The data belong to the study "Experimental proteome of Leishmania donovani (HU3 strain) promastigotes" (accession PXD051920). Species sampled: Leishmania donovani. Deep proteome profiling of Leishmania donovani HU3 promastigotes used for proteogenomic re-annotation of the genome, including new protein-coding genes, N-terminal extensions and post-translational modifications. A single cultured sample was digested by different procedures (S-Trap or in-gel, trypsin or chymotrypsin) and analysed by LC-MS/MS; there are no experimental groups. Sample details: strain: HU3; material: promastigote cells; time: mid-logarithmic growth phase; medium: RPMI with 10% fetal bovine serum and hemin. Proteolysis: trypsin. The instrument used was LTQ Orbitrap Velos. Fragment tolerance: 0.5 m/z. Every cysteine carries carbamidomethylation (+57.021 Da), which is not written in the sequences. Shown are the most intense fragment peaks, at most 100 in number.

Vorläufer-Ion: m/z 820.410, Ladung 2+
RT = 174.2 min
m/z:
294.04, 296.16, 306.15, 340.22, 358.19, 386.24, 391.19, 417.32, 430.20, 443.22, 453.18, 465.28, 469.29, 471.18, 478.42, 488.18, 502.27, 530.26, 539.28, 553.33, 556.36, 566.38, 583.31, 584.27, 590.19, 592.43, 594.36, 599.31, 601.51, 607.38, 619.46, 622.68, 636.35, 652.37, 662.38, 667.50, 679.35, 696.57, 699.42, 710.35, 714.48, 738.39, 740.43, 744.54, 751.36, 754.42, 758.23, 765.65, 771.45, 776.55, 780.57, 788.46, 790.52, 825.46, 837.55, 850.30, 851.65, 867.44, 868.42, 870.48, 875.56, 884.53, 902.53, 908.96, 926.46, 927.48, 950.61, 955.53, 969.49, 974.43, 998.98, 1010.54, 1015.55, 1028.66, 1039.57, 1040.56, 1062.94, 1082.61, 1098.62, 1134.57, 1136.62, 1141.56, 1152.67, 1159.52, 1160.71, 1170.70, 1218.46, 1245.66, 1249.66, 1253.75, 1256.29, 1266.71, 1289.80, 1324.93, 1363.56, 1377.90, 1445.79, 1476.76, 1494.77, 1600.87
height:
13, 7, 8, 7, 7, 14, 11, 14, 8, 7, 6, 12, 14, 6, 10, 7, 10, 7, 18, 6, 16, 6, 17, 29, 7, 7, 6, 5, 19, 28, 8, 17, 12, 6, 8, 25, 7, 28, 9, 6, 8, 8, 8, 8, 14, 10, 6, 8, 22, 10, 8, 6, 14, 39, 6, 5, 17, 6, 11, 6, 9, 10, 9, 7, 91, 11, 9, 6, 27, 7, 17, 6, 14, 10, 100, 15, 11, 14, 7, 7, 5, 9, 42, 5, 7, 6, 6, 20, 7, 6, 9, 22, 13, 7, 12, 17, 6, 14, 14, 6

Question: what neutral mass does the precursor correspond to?
In daltons, 1638.805, from (m/z − 1.00728) × 2.

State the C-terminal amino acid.
The residue is lysine (K).

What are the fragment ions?
391.19 → y(3)
478.42 → y(4)
607.38 → y(5)
738.39 → y(6)
825.46 → y(7)
926.46 → y(8)
1039.57 → y(9)
1152.67 → y(10)
1266.71 → y(11)
488.18 → b(5)
714.48 → b(7)
902.53 → b(9)
471.18 → b(5)-NH3
583.31 → b(6)-H2O
584.27 → b(6)-NH3
884.53 → b(9)-H2O
1015.55 → b(10)-H2O
1363.56 → b(13)-NH3
1476.76 → b(14)-NH3
927.48 → y(8) M+1
1040.56 → y(9) M+1

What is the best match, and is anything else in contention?
SASQNLLTSMESMLK (prob. 99%)